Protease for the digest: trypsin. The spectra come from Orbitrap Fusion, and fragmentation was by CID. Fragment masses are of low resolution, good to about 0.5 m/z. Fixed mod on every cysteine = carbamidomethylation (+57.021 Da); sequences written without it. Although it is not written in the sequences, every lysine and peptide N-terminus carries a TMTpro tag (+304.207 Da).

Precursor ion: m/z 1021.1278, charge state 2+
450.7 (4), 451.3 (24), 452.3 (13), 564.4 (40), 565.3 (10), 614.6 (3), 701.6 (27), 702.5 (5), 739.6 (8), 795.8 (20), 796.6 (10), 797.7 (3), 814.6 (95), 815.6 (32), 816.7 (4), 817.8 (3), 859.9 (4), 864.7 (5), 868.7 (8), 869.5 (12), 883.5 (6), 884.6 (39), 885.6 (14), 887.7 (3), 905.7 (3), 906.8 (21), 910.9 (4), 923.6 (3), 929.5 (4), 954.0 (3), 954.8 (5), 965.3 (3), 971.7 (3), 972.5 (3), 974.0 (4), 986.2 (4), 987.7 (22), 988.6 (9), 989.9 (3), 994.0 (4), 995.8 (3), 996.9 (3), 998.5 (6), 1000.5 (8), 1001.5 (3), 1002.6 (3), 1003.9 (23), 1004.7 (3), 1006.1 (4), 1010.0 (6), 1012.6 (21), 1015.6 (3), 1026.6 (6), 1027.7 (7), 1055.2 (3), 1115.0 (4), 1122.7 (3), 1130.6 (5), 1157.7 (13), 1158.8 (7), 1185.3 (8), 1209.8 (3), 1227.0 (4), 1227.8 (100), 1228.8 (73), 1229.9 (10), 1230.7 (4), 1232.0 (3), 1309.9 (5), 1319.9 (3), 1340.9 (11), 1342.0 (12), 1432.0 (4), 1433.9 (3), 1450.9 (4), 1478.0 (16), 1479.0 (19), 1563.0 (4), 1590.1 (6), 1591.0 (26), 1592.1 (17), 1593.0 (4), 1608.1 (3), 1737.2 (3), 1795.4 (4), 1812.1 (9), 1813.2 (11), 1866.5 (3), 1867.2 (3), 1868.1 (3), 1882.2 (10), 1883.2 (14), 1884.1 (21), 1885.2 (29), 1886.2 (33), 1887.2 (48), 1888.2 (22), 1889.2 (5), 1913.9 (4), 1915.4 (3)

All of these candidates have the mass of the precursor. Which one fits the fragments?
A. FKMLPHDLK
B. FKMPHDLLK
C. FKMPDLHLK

Option C: FKMPDLHLK.

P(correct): 99%
Ions assigned: 451.3 y1, 564.4 y2, 565.3 y2 M+1, 701.6 y3, 702.5 y3 M+1, 739.6 b7^2, 795.8 y8^2, 814.6 y4, 815.6 y4 M+1, 884.6 b2, 885.6 b2 M+1, 987.7 a3, 1015.6 b3, 1026.6 y6, 1157.7 y7, 1158.8 y7 M+1, 1209.8 b5-H2O, 1227.8 b5, 1228.8 b5 M+1, 1340.9 b6, 1342.0 b6 M+1, 1478.0 b7, 1563.0 a8, 1590.1 y8, 1591.0 b8, 1592.1 b8 M+1